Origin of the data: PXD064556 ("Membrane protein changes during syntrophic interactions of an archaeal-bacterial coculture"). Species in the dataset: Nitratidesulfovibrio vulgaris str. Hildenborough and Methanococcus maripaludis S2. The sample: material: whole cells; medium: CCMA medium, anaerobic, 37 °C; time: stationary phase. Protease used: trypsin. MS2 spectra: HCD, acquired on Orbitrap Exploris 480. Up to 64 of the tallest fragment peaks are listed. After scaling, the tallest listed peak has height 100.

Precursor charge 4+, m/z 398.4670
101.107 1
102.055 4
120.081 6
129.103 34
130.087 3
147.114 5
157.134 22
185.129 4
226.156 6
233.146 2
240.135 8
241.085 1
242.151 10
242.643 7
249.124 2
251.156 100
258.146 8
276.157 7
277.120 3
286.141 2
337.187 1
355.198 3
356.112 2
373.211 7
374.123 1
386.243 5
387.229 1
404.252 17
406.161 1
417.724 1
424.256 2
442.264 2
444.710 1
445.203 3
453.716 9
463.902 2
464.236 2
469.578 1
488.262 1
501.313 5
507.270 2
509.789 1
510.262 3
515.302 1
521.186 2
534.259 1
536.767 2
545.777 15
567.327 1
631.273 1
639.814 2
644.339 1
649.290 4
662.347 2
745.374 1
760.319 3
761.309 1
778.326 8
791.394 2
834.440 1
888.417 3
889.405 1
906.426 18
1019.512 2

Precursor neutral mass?
Result 1589.839 Da; calc: (m/z − 1.00728) × 4.

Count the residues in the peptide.
13 residues in total.

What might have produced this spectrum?
* ALKEKFEEDPKEK (confidence 0.99)

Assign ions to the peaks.
y1 = 147.114, y2 = 276.157, y3 = 404.252, y4++ = 251.156, y6 = 745.374, y10++ = 639.814, y11+++ = 469.578, y12+++ = 507.270, b2 = 185.129, b4 = 442.264, b8++ = 488.262, b9++ = 545.777, y1-H2O = 129.103, y1-NH3 = 130.087, y2-H2O = 258.146, y3-H2O = 386.243, y3-NH3 = 387.229, y4-H2O++ = 242.151, y4-NH3++ = 242.643, b4-H2O = 424.256, b9-H2O++ = 536.767, a2 = 157.134, PK internal = 226.156, FE-CO internal = 249.124, FE internal = 277.120, PKE-H2O internal = 337.187, PKE internal = 355.198, EED-H2O internal = 356.112, EED internal = 374.123, FEE internal = 406.161, FEED internal = 521.186, EKFE internal = 534.259, K immonium = 101.107, E immonium = 102.055, F immonium = 120.081